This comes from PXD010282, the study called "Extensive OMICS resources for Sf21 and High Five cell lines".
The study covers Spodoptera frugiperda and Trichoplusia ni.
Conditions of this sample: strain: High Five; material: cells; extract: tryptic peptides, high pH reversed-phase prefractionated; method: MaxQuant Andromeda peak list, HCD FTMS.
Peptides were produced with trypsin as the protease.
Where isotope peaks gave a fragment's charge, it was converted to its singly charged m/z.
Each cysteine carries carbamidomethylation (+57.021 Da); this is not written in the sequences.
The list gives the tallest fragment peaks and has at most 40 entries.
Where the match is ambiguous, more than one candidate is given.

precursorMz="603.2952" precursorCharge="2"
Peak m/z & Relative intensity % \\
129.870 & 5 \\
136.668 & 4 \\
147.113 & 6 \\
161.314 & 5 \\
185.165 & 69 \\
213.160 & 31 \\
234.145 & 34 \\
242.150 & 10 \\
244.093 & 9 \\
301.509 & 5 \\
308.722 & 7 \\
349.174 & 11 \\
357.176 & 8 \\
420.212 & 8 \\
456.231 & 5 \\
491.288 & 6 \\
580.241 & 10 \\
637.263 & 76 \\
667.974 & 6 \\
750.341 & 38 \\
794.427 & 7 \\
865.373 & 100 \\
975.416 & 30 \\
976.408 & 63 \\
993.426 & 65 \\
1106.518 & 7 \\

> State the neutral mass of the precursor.
1204.576 Da, obtained as 2 × (m/z − 1.00728).

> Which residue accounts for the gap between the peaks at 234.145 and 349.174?
The spacing comes out at 115.029. That corresponds to aspartate (D), residue mass 115.027.

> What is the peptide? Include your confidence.
1) VLQDLGCADSK | 0.99

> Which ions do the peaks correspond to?
y1 +K: 147.113
y2 +S: 234.145
y3 +D: 349.174
y4 +A: 420.212
y5 +C: 580.241
y6 +G: 637.263
y7 +L: 750.341
y8 +D: 865.373
y9 +Q: 993.426
y10 +L: 1106.518
b2 +VL: 213.160
y9-H2O: 975.416
y9-NH3: 976.408
a2: 185.165
int(LQ): 242.150
int(QD): 244.093
int(LQD): 357.176

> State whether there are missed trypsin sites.
No site was missed.

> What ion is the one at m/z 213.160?
Assignment for m/z 213.160: b2, i.e. the first 2 residues (VL), charge 1+.

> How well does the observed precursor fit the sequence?
With a calculated m/z of 603.2952, the error comes to 0.0 ppm.

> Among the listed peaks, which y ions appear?
y1, y2, y3, y4, y5, y6, y7, y8, y9 and y10.